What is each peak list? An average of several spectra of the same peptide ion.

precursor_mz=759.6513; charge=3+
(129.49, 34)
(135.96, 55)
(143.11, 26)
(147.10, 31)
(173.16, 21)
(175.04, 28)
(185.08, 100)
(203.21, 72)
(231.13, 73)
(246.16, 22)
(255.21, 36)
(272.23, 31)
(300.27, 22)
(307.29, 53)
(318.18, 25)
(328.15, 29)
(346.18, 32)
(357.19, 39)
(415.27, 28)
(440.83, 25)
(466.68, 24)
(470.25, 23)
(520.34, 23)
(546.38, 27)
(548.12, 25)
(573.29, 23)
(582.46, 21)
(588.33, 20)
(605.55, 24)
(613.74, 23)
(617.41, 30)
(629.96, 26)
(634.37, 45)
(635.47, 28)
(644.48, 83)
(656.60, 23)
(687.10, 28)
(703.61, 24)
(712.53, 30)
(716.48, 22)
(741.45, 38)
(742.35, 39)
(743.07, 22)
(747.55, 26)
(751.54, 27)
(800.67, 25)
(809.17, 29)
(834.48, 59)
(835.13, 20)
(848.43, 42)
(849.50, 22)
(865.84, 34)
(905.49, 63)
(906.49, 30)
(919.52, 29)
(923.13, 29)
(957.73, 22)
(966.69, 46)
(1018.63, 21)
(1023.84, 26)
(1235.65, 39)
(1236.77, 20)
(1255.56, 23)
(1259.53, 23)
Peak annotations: 231.13 [b2]; 203.21 [a2]; 905.49 [y8]; 834.48 [y7]; 307.29 [y2]; 966.69 [y17^2+]; 634.37 [y5]; 1235.65 [y11]; 865.84 [y15^2+]; 346.18 [b3]; 147.10 [y1]; 906.49 [y8 isotope]; 617.41 [y5-NH3]; 328.15 [b3-H2O]; 809.17 [y14^2+]; 923.13 [y16^2+]; 687.10 [y12^2+ or b12^2+]; 415.27 [b4-H2O]; 751.54 [y13^2+]; 747.55 [y6]; 318.18 [a3]; 548.12 [b5]; 520.34 [y4]; 1259.53 [b11]; 957.73 [y17-H2O^2+]; 1018.63 [y9]; 1236.77 [y11 isotope]
Potential peptides:
* DDDSDLDEHGC(cam)IASINNVC(cam)K 99%
Theoretical neutral mass: 2275.9321 Da | Explained intensity: 46% | Cleavages seen: 15 of 19

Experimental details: The material is from Zea mays. The spectra were recorded with HCD fragmentation. Expect fragment mass errors of up to 0.5 m/z.